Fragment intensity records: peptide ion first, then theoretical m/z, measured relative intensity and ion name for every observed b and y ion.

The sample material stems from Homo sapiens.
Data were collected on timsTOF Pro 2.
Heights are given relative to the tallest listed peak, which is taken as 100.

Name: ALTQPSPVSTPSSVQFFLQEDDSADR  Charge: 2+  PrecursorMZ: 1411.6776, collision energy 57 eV
511.2875	52	b5+
598.3195	73	b6+
794.4407	100	b8+
982.5204	72	b10+
1048.4541	26	y9+

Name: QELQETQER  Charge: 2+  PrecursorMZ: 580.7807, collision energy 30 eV
371.1925	59	b3+
432.2201	44	y3+
499.2511	19	b4+
533.2678	36	y4+
662.3104	100	y5+
790.3690	38	y6+
857.4000	25	b7+
903.4531	31	y7+

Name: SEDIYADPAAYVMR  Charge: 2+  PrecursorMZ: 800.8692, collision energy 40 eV
306.1594	26	y2+
332.1088	76	b3+
445.1929	36	b4+
568.2912	27	y4+
608.2562	42	b5+
639.3283	35	y5+
679.2933	38	b6+
710.3654	73	y6+
794.3203	27	b7+
807.4182	100	y7+
891.3730	42	b8+
922.4451	56	y8+
962.4102	16	b9+
993.4822	59	y9+
1033.4473	32	b10+
1156.5455	32	y10+
1269.6296	24	y11+

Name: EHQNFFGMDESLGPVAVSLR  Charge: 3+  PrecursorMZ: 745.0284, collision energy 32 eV
371.2345	83	y7++
474.3035	50	y4+
509.2103	47	b4+
545.3406	63	y5+
553.7216	78	b9++
618.2429	66	b10++
644.4090	47	y6+
656.2787	16	b5+
661.7590	100	b11++
741.4617	57	y7+
798.4832	45	y8+
803.3471	87	b6+
860.3686	31	b7+
911.5673	48	y9+
991.4091	68	b8+
998.5993	53	y10+
1242.6688	37	y12+
1322.5106	60	b11+
1492.6162	19	b13+

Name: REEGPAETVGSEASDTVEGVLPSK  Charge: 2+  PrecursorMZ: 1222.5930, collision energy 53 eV
331.1976	59	y3+
444.2816	72	y4+
769.3475	100	b7+
929.5302	43	y9+
1044.5571	32	y10+
1400.6288	47	b14+

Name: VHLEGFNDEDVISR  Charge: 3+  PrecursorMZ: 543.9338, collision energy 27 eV
262.1510	58	y2+
375.2350	48	y3+
474.3035	35	y4+
479.2613	62	b4+
536.2827	41	b5+
576.2700	37	y10++
589.3304	100	y5+
683.3511	62	b6+
718.3730	52	y6+
797.3940	37	b7+
833.4000	46	y7+
912.4210	29	b8+
947.4429	33	y8+
1156.4906	45	b10+